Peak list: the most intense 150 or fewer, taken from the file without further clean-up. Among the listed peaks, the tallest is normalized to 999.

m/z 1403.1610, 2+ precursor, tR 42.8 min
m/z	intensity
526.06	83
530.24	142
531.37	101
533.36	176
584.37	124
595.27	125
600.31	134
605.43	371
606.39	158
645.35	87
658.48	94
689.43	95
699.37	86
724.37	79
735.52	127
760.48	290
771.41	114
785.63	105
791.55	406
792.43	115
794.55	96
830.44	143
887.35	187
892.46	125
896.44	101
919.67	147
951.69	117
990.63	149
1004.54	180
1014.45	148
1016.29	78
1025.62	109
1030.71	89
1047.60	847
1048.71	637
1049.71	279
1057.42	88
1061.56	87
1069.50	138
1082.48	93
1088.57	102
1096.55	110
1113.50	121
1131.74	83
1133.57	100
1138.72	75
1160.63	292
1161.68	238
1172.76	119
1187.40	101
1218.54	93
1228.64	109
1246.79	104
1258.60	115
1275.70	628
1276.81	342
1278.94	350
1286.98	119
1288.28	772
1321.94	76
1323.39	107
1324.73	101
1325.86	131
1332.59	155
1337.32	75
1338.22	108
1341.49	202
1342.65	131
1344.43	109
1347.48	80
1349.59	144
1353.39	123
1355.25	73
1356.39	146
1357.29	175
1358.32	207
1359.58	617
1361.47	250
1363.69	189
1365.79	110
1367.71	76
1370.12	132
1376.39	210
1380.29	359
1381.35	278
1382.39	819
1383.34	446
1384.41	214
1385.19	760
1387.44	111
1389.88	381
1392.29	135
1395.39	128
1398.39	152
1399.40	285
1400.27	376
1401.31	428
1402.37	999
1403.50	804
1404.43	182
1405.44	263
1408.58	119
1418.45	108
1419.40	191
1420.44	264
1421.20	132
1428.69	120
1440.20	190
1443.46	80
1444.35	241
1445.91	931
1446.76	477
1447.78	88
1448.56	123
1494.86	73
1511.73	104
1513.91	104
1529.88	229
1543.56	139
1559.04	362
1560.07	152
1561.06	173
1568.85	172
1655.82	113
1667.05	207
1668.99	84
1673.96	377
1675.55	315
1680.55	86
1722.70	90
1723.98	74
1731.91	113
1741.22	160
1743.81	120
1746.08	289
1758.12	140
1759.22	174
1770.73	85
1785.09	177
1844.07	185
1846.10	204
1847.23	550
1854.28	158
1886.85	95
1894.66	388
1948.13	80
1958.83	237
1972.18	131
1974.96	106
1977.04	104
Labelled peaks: 605.43 [y5], 791.55 [y7], 919.67 [y8], 990.63 [y9], 1047.60 [y10], 1160.63 [y11], 1275.70 [y12], 1445.91 [y14], 1559.04 [y15], 1673.96 [y16], 1846.10 [y18], 1974.96 [y19], 530.24 [b5], 830.44 [b7], 1359.58 [b12], 1529.88 [b14], 1113.50 [b10-H2O], 1228.64 [b11-H2O], 1511.73 [b14-H2O], 606.39 [y5 M+1], 792.43 [y7 M+1], 1048.71 [y10 M+1], 1161.68 [y11 M+1], 1276.81 [y12 M+1], 1446.76 [y14 M+1], 1560.07 [y15 M+1]
Top hit: TEPMAWNETADLGLDIGAQGEPLGYR isolated at M+1, low, 55% / TEPMAWNETADLGLDIGAQ(+0.98)GEPLGYR, very low, 30% / anything else, very low, 15%
Protein's organism: Homo sapiens
Observed mass: 2804.307 Da (M+1 peak)

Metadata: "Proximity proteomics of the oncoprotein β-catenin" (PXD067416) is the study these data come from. Source organism: Homo sapiens. Experimental condition: strain: HEK293T; material: cells, streptavidin pull-down of biotinylated proteins; genotype: BioID-CTNNB1 fusion, transient; treatment: biotin; dose: 50 µM biotin; time: 18 h biotin labelling; medium: DMEM with 10% fetal bovine serum. Enzyme used for proteolysis: trypsin. Tandem mass spectra were obtained on LTQ Orbitrap Velos by means of CID fragmentation. Fragment m/z values are accurate only to about 0.5.